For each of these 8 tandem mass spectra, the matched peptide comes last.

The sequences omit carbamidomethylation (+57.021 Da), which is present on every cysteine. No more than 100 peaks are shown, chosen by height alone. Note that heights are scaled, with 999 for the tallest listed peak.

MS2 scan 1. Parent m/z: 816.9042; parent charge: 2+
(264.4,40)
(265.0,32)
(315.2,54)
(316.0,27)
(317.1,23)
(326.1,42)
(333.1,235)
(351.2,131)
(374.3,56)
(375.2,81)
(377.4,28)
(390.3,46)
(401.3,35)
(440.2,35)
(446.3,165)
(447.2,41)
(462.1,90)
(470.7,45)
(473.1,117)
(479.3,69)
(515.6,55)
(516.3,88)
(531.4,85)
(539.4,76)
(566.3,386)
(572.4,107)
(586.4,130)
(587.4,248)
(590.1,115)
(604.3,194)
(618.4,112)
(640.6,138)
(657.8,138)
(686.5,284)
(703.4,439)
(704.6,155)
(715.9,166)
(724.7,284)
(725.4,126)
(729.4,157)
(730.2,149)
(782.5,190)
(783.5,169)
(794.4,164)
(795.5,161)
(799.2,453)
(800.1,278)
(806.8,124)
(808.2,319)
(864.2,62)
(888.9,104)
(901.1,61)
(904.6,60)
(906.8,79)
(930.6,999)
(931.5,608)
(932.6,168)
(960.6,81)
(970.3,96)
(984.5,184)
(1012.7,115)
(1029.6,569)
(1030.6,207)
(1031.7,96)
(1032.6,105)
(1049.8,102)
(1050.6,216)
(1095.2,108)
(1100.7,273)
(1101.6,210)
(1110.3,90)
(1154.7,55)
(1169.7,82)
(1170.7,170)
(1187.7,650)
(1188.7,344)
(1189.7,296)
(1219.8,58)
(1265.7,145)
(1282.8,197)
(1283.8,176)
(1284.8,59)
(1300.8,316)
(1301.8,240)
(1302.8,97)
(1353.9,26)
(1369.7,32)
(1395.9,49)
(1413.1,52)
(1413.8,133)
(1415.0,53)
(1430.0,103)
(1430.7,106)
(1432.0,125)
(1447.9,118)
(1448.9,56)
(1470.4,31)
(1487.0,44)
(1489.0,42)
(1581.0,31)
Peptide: NAFLSAVNSYSQFGK, 99%
Fragment ions: b3-H2O at 315.2, b3 at 333.1, y3 at 351.2, b4 at 446.3, b4 isotope at 447.2, y4 at 479.3, b5-NH3 at 516.3, y5 at 566.3, b6-H2O at 586.4, b6-NH3 at 587.4, b6 at 604.3, b7-NH3 at 686.5, b7 at 703.4, y13++ at 724.7, y6 at 729.4, precursor-H2O++ at 808.2, b9 at 904.6, y8 at 930.6, y8 isotope at 931.5, y9 at 1029.6, y9 isotope at 1030.6, b10-NH3 at 1050.6, y10 at 1100.7, y10 isotope at 1101.6, b11 at 1154.7, y11-H2O at 1169.7, y11-NH3 at 1170.7, y11 at 1187.7, y11 isotope at 1188.7, b12-NH3 at 1265.7, b12 or y12-H2O at 1282.8, y12 at 1300.8, y12 isotope at 1301.8, y13-NH3 at 1430.7, y13 at 1447.9, y13 isotope at 1448.9, b14 at 1487.0

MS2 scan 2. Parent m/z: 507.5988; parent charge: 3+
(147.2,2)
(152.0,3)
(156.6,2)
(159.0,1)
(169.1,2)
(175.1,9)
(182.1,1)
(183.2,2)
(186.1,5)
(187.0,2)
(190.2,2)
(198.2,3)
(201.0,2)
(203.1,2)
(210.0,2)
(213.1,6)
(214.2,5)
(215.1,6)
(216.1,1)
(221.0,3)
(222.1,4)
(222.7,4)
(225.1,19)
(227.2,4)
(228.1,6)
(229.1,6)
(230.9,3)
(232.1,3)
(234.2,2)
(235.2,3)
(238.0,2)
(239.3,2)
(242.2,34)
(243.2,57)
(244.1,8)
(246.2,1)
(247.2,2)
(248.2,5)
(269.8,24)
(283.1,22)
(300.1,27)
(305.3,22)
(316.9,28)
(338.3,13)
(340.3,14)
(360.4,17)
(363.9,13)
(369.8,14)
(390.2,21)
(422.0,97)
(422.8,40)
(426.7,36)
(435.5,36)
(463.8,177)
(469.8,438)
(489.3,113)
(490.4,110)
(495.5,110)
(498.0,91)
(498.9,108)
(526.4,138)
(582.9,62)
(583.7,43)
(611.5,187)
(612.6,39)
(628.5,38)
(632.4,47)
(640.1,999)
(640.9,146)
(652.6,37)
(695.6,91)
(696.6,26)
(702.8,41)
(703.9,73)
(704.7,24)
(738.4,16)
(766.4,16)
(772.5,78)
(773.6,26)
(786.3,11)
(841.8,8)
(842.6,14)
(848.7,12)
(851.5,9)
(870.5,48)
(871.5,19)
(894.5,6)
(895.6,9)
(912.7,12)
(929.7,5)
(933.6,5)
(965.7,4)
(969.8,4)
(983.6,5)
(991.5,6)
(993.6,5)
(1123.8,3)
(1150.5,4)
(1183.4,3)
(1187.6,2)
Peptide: GGQGGISLIEAPEHR, 99%
Fragment ions: b3 at 243.2, y4++ at 269.8, b4-NH3 at 283.1, b4 at 300.1, y5++ at 305.3, y13-H2O+++ at 463.8, y13+++ at 469.8, y9++ at 526.4, y10++ at 582.9, y11++ at 611.5, y12++ at 640.1, y13++ at 703.9

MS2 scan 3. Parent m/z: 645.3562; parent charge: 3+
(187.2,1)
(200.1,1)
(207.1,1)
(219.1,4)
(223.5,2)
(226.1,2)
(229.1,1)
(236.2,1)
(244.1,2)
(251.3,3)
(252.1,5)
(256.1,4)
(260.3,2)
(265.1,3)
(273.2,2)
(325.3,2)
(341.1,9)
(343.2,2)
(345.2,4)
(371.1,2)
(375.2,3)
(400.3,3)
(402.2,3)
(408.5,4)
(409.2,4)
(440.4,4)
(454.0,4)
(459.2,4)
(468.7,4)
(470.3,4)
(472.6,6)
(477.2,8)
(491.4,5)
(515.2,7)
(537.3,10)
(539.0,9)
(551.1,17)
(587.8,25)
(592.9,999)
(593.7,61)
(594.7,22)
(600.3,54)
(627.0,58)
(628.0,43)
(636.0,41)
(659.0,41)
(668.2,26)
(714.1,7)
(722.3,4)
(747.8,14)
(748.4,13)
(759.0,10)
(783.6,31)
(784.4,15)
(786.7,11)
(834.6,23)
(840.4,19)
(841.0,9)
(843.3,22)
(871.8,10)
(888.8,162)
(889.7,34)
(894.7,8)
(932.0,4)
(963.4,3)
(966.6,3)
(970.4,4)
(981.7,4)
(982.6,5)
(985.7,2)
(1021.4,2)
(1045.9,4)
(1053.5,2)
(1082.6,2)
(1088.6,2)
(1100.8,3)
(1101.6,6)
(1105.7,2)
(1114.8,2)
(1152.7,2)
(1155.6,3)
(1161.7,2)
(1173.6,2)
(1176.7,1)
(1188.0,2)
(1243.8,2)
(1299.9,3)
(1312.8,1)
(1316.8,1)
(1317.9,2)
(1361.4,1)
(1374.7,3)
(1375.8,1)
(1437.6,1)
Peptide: GTPIARPLFFSFPQDIK, 90%
Fragment ions: y15+++ at 592.9, y5 at 600.3, b12-H2O++ at 659.0, b12++ at 668.2, y13++ at 783.6, y7 at 834.6, y15++ at 888.8

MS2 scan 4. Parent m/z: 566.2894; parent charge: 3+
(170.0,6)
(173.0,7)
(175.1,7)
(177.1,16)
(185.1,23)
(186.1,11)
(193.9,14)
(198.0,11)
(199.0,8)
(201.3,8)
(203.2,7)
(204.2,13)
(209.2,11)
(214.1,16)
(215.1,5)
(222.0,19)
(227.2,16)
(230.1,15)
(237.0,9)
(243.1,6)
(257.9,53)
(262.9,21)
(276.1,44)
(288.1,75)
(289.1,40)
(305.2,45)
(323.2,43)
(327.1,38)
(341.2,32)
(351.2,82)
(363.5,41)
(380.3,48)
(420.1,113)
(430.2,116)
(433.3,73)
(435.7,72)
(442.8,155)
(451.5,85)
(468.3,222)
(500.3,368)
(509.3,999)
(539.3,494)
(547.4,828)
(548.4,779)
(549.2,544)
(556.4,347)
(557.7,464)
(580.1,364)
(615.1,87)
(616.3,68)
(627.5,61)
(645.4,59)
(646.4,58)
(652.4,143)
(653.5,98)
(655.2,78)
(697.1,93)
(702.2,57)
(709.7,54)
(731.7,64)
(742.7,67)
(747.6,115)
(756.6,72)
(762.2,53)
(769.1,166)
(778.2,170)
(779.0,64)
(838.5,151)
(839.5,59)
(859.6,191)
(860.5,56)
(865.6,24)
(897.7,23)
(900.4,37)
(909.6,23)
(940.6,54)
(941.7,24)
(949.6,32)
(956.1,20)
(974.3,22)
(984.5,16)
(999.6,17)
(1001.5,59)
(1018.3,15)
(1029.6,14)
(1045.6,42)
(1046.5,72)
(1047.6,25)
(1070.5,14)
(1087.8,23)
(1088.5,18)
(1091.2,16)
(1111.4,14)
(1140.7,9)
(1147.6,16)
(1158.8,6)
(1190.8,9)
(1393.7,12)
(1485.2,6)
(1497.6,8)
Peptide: AAADSSTALAWIAYTGK, 99%
Fragment ions: y3-NH3 at 288.1, y3 at 305.2, y7++ at 420.1, b10++ at 430.2, y4 at 468.3, y5 at 539.3, y10++ at 547.4, b12++ at 580.1, b13++ at 615.1, y6 at 652.4, b14++ at 697.1, b15++ at 747.6, y15-H2O++ at 769.1, y15++ at 778.2, y7 at 838.5, y7 isotope at 839.5, b10 at 859.6, b10 isotope at 860.5, y8 at 909.6, b11 at 1045.6

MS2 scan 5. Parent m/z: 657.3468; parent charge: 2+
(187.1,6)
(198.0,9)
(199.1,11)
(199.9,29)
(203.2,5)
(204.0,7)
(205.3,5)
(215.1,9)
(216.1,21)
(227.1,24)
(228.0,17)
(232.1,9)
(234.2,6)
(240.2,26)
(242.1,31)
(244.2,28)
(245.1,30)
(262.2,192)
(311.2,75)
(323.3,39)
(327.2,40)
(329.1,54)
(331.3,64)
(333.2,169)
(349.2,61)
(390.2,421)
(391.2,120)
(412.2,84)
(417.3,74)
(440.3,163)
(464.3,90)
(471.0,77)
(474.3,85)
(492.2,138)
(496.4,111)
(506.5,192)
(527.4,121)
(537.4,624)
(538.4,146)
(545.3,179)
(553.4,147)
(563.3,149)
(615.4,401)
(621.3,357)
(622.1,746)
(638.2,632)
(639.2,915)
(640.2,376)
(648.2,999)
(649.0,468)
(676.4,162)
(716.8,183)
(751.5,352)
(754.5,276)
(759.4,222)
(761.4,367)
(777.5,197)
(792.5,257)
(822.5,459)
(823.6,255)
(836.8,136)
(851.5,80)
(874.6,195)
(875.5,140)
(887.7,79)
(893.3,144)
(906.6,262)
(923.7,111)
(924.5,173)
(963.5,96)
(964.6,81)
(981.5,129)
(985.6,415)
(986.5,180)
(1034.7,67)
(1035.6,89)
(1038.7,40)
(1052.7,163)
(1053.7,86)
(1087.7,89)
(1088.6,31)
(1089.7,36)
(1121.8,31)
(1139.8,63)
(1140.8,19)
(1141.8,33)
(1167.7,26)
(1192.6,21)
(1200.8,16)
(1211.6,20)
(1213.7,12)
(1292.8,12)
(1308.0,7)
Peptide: AGSLYALTFGASR, 99%
Fragment ions: b3 at 216.1, y2-H2O at 244.2, y2 at 262.2, b4-H2O at 311.2, b4 at 329.1, y3 at 333.2, y4 at 390.2, y4 isotope at 391.2, a5 at 464.3, b5-H2O at 474.3, b5 at 492.2, y5 at 537.4, y5 isotope at 538.4, b6-H2O at 545.3, b6 at 563.3, y12++ at 622.1, y6 at 638.2, precursor-H2O++ at 648.2, b7 at 676.4, y7 at 751.5, b8-H2O at 759.4, b8 at 777.5, y8 at 822.5, y8 isotope at 823.6, b9 at 924.5, b10-H2O at 963.5, b10 at 981.5, y9 at 985.6, y9 isotope at 986.5, b11-H2O at 1034.7, b11 at 1052.7, b11 isotope at 1053.7, b12 at 1139.8, b12 isotope at 1140.8, y11-H2O at 1167.7

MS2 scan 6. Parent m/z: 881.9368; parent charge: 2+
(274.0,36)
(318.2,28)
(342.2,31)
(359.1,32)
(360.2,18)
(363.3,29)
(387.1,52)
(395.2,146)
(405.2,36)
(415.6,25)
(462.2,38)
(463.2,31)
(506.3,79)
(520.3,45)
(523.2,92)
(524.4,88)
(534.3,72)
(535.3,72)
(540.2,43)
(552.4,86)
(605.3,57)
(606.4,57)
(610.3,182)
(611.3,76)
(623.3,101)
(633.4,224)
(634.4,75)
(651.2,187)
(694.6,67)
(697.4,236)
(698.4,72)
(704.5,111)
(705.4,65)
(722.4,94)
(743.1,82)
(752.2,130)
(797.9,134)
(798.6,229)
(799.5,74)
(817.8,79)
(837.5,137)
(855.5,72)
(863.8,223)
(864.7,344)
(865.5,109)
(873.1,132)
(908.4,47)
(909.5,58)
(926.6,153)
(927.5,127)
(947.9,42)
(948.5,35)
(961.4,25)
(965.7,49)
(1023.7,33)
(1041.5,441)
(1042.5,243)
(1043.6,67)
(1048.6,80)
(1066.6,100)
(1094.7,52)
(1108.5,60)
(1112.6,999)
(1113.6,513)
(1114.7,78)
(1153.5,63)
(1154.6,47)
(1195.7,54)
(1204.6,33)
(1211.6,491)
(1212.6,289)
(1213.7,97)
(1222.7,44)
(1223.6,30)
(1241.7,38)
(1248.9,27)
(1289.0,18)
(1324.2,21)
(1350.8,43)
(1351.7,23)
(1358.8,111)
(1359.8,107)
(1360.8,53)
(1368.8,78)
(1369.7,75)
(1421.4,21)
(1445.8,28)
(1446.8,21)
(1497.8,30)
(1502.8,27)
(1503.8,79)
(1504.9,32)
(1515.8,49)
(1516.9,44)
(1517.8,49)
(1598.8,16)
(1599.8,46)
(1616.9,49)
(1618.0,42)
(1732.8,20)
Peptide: FLGSFVADQTSSQFTK, 99%
Fragment ions: b3 at 318.2, b4-H2O at 387.1, y3 at 395.2, b4 at 405.2, y4-NH3 at 506.3, y4 at 523.2, b5-H2O at 534.3, b5 at 552.4, y11++ at 606.4, y5 at 610.3, y5 isotope at 611.3, a6 at 623.3, b6-H2O at 633.4, b6-H2O isotope at 634.4, b6 at 651.2, y6 at 697.4, y6 isotope at 698.4, b7-H2O at 704.5, b7-H2O isotope at 705.4, b7 at 722.4, y14-H2O++ at 743.1, y14++ at 752.2, y7 at 798.6, y7 isotope at 799.5, b8 at 837.5, precursor-H2O++ at 873.1, y8-H2O at 908.4, y8-NH3 at 909.5, y8 at 926.6, b9-NH3 at 948.5, b9 at 965.7, y9 at 1041.5, y9 isotope at 1042.5, b10-H2O at 1048.6, b10 at 1066.6, y10-H2O at 1094.7, y10 at 1112.6, y10 isotope at 1113.6, b11 at 1153.5, b11 isotope at 1154.6, y11 at 1211.6, y11 isotope at 1212.6, b12-H2O at 1222.7, y12 at 1358.8, y12 isotope at 1359.8, b13 at 1368.8, b13 isotope at 1369.7, y13 at 1445.8, y13 isotope at 1446.8, b14-H2O at 1497.8, y14 at 1502.8, b14 at 1515.8, b14 isotope at 1516.9, b15-NH3 at 1599.8, b15 at 1616.9, b15 isotope at 1618.0

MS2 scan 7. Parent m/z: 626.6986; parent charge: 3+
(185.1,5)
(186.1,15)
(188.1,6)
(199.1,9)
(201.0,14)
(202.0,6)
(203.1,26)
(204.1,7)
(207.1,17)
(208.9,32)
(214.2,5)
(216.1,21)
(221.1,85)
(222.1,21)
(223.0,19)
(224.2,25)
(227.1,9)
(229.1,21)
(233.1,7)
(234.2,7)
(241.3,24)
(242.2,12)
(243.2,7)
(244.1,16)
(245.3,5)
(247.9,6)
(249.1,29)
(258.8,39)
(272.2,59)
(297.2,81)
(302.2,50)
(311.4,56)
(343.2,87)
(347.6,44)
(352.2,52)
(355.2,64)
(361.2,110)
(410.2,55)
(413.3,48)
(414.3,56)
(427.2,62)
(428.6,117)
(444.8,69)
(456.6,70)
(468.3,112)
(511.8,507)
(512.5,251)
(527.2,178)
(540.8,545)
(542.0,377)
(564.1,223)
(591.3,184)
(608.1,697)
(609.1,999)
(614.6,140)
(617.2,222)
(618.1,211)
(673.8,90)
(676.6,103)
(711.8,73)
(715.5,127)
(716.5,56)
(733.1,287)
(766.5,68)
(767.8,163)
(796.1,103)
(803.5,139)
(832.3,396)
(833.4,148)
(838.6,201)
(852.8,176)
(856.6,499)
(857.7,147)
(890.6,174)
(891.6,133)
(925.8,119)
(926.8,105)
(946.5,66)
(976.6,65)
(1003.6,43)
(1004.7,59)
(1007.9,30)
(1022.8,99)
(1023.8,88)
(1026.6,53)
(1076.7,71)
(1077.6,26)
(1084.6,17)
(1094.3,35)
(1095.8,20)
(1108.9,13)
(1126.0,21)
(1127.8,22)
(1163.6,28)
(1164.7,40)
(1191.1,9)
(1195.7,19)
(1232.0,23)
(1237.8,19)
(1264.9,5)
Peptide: VNTVLGSNAPPLTVNLLR, 90%
Fragment ions: b3-H2O at 297.2, b4 at 414.3, b10-H2O++ at 468.3, y9++ at 511.8, b5 at 527.2, y5 at 614.6, b14-H2O++ at 673.8, y13++ at 676.6, y6 at 715.5, y6 isotope at 716.5, y14++ at 733.1, b16++ at 796.1, b17++ at 852.8, b9 at 856.6, b9 isotope at 857.7, y8 at 925.8, y9-H2O at 1004.7, y9 at 1022.8, b12 at 1163.6

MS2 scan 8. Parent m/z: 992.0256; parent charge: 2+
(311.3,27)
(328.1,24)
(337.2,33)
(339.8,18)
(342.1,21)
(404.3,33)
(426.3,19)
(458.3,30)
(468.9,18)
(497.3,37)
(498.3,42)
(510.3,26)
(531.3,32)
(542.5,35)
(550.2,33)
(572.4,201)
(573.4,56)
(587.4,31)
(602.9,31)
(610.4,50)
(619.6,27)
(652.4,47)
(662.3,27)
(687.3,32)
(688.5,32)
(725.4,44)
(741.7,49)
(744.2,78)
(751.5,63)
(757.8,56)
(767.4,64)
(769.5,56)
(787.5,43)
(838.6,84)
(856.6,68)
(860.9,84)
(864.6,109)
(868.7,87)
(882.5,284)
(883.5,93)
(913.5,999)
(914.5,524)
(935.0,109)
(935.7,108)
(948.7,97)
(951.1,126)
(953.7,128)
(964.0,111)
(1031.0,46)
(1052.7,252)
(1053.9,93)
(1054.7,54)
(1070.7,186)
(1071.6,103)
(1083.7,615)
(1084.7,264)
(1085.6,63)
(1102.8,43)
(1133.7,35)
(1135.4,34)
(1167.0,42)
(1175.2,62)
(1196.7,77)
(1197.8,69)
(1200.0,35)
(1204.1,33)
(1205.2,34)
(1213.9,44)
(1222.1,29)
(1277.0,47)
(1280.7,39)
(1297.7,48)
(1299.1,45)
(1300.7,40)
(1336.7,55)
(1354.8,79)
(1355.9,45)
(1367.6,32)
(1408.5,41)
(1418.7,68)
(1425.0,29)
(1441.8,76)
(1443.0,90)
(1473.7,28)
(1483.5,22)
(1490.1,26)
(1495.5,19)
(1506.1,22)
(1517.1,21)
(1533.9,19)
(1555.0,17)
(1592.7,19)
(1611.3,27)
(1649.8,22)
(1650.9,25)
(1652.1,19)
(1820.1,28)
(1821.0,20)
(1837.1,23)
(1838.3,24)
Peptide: VTLDISGTIVAPEDPAAWK, 99%
Fragment ions: y3 at 404.3, y4-NH3 at 458.3, y5 at 572.4, y5 isotope at 573.4, y6 at 687.3, b8-H2O at 769.5, b8 at 787.5, b9-H2O at 882.5, b9-H2O isotope at 883.5, y8 at 913.5, y8 isotope at 914.5, b11-H2O at 1052.7, b11-H2O isotope at 1053.9, b11 at 1070.7, b11 isotope at 1071.6, y10 at 1083.7, y10 isotope at 1084.7, y11 at 1196.7, y11 isotope at 1197.8, y12-NH3 at 1280.7, y12 at 1297.7, y13 at 1354.8, y13 isotope at 1355.9, y14 at 1441.8, b17 at 1650.9, b18 at 1837.1

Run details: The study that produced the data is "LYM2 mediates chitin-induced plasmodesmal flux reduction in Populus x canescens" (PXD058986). Material from Populus tremula x Populus alba was analysed. Digestion was done with trypsin. For these measurements the instrument was LTQ Orbitrap Velos. Fragment masses are of low resolution, good to about 0.5 m/z.